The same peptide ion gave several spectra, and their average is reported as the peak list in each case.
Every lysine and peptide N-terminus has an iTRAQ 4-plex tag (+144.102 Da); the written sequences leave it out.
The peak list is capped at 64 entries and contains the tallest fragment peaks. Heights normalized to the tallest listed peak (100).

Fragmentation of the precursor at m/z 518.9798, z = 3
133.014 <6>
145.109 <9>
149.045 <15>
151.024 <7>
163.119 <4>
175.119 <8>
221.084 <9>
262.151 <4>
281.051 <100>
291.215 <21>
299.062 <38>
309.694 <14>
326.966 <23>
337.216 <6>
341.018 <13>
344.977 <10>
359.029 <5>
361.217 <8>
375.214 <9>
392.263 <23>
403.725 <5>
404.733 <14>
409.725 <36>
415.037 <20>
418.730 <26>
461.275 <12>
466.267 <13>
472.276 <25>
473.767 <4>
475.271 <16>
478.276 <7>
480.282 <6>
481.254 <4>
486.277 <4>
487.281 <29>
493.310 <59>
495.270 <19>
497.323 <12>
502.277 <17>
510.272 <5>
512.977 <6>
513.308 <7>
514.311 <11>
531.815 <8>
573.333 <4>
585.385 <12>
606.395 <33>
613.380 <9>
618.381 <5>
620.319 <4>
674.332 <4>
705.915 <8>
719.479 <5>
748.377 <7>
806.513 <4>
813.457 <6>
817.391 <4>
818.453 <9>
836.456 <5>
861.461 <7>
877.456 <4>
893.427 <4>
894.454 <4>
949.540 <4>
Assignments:
y1: 291.215
y2: 392.263
y3: 493.310
y4: 606.395
y5: 719.479
y6: 806.513
b3: 618.381
b3++: 309.694
b4++: 375.214
b5: 836.456
b5++: 418.730
b6: 949.540
b6++: 475.271
b7++: 531.815
b5-H2O++: 409.725
b6-H2O++: 466.267
b8-H2O++: 573.333
prec-H2O+++: 512.977
prec-NH3+++: 513.308
cleaved tag: 145.109
Candidate sequences:
- SKNMSIITTK (prob. 99%)
Matched intensity: 37%
Cleavages seen: 7 of 9

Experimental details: The sample was obtained from Plasmodium falciparum. Fragmentation method: HCD.